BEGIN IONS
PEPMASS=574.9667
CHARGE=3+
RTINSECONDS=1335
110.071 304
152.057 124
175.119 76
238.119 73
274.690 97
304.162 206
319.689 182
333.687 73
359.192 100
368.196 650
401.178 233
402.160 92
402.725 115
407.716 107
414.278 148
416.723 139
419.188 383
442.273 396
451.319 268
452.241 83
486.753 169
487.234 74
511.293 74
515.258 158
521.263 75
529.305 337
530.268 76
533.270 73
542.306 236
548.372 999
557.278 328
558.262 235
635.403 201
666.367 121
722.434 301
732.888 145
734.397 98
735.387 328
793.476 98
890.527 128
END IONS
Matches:
  [TMTpro]-HSHS[Phospho]PASSPK[TMTpro], probability 99%
Chemical formula: C59[13C]14H118N17[15N]4O24P | Backbone bonds with an ion: 9 of 9 | Taxon: Homo sapiens | Measured neutral mass: 1721.878 Da | Order not fixed by the main ion series: none
Annotation:
110.071 imm H
274.690 y2^2
333.687 b3^2
368.196 b4-H3PO4^2
414.278 a1
416.723 b5-H3PO4^2
442.273 b1
451.319 y1
452.241 b6-H3PO4^2
511.293 b2-H2O
529.305 b2
542.306 parent-H3PO4^3
548.372 y2
635.403 y3
666.367 b3
722.434 y4
735.387 b4-H3PO4
793.476 y5
890.527 y6

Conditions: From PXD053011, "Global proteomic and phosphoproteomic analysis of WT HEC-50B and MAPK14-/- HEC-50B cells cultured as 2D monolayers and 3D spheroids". organism=Homo sapiens. Sample conditions: strain: HEC-50B; material: cells; time: 12 days culture; extract: phosphopeptides (Fe-NTA enrichment); mixed conditions: wild type and MAPK14 knockout, 2D monolayer and 3D spheroid; fraction: 2. Digestion: trypsin. Which instrument and fragmentation? Orbitrap Exploris 480 and HCD.